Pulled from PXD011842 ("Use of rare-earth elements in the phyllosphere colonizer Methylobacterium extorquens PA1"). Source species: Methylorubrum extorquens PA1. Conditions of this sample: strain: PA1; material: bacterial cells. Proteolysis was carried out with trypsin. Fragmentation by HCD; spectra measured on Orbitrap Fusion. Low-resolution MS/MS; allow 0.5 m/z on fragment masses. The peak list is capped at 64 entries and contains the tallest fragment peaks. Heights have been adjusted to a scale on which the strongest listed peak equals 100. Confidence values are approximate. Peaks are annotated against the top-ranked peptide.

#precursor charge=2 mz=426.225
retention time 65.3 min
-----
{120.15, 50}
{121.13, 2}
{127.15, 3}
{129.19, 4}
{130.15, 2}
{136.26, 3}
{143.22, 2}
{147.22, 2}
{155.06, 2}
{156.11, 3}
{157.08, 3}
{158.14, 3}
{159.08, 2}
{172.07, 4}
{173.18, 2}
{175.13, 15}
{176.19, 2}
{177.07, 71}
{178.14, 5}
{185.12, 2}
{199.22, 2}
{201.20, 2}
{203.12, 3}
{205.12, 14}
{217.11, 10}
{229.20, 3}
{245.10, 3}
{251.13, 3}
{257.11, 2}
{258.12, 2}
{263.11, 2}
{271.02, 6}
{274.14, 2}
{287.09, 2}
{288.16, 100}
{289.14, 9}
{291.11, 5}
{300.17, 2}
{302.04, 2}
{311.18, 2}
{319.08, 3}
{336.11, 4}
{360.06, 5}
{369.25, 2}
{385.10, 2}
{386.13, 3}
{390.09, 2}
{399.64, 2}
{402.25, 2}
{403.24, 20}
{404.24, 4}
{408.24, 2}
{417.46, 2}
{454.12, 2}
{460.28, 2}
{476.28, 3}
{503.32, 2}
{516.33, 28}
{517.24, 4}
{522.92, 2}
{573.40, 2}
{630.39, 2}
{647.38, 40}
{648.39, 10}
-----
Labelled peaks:
175.13,y1
288.16,y2
403.24,y3
516.33,y4
647.38,y5
205.12,b2
336.11,b3
157.08,y1-H2O
630.39,y5-NH3
177.07,a2
120.15,Imm-F
404.24,y3 isotope
517.24,y4 isotope
648.39,y5 isotope
Best candidate: GFMLDLR
Match probability: 0.99
Modifications: none; Elemental formula: C38H62N10O10S; Bonds covered: 5 of 6; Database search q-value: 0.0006